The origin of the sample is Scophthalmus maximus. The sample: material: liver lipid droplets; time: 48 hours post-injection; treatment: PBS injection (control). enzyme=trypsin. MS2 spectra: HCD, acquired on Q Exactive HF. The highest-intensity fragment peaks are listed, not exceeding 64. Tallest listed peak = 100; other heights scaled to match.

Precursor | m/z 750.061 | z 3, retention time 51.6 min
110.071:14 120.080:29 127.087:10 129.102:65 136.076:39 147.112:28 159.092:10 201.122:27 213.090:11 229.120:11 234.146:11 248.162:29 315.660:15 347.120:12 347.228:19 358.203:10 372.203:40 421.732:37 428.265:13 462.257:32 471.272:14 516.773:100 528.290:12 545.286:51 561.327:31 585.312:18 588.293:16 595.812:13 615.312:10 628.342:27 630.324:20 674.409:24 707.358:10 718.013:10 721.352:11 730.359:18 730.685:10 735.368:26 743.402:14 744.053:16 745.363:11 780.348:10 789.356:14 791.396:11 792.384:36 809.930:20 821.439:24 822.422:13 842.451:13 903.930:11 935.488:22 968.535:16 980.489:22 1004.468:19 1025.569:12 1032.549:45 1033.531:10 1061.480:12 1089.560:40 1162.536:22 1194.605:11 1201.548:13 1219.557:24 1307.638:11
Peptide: AH(cam)GGHLLVVNNVEELDFISK, probability 0.25; AHGGH(cam)LLVVNNVEELDFISK, probability 0.25; (cam)-AHGGHLLVVNNVEELDFISK, probability 0.20
Observed mass: 2247.161 Da
Annotation (first sequence): 110.07 immonium H; 120.08 immonium F; 129.10 y1-H2O; 147.11 y1; 234.15 y2; 315.66 b6^2; 347.23 y3; 372.20 b7^2; 421.73 b8^2; 462.26 b9-H2O^2; 471.27 b9^2; 528.29 b10^2; 585.31 b11^2; 588.29 y10-H2O^2; 743.40 b7; 744.05 precursor-H2O^3; 809.93 y14^2; 842.45 b8; 980.49 y8; 1307.64 y11